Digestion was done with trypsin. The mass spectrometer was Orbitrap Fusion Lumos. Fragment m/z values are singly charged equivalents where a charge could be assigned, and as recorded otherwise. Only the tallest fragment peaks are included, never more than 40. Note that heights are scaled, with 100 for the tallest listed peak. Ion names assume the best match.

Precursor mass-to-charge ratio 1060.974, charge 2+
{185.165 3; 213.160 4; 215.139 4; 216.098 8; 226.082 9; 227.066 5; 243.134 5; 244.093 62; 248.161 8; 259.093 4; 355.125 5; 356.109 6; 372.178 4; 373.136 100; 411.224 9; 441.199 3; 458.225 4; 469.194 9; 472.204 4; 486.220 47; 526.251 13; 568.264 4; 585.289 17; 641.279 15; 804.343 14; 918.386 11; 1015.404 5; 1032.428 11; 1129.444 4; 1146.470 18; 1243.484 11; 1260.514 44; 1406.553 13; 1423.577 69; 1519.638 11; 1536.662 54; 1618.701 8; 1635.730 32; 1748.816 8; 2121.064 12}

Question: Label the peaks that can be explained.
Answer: 248.16 = y2, 411.22 = y3, 526.25 = y4, 641.28 = y5, 804.34 = y6, 918.39 = y7, 1032.43 = y8, 1146.47 = y9, 1260.51 = y10, 1423.58 = y11, 1536.66 = y12, 1635.73 = y13, 1748.82 = y14, 244.09 = b2, 373.14 = b3, 486.22 = b4, 585.29 = b5, 1015.40 = y8-NH3, 1129.44 = y9-NH3, 1243.48 = y10-NH3, 1406.55 = y11-NH3, 1519.64 = y12-NH3, 1618.70 = y13-NH3, 226.08 = b2-H2O, 227.07 = b2-NH3, 355.13 = b3-H2O, 356.11 = b3-NH3, 469.19 = b4-NH3, 568.26 = b5-NH3, 216.10 = a2, 458.23 = a4, 185.17 = int IV-CO, 213.16 = int IV, 215.14 = int EI-CO, 243.13 = int EI, 259.09 = int EE, 372.18 = int EEI

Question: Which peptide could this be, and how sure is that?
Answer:
#1 NEEIVLYNNNNYDDYTK (99%)

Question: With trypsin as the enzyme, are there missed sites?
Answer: Count: 0.